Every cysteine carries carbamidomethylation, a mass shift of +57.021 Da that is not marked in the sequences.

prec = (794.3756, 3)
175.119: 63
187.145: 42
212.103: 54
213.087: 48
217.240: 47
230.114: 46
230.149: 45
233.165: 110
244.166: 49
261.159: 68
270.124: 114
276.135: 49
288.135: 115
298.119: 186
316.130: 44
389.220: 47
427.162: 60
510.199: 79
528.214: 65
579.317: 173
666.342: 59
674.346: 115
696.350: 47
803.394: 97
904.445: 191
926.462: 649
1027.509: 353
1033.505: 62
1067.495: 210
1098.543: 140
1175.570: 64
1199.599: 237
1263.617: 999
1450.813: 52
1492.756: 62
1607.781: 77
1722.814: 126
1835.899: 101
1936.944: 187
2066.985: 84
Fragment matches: y1 175.119, y5 674.346, y6 803.394, y7 904.445, y8 1067.495, y10 1263.617, y11 2+ 696.350, y12 1492.756, y13 1607.781, y14 1722.814, y15 1835.899, y16 1936.944, y17 2+ 1033.505, b2 316.130, b2-H2O 298.119, b3-H2O 427.162, b4-H2O 528.214, a2 288.135, TK internal 230.149
Top candidate: EWETLDDTKPVYTEEELQR
Certainty: firm
Molecular formula: C104H157N25O39
Error: -0.9 ppm
Backbone bonds with an ion: 13 of 18
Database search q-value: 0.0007
Protein: Nucleobindin-1 (nucb1, A0A8M2BBG2)
Residues: 324-342
Measured neutral mass: 2380.105 Da
Order taken from the database: E1-W2, P10-V11, E15-Q18

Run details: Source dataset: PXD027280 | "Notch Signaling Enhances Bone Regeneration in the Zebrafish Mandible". Species: Danio rerio. Conditions of this sample: material: regenerating mandible tissue. Digestion enzyme: trypsin. Instrument for these spectra: Q Exactive HF. The peak lists were processed by MaxQuant, which moves fragments of known charge to their 1+ m/z.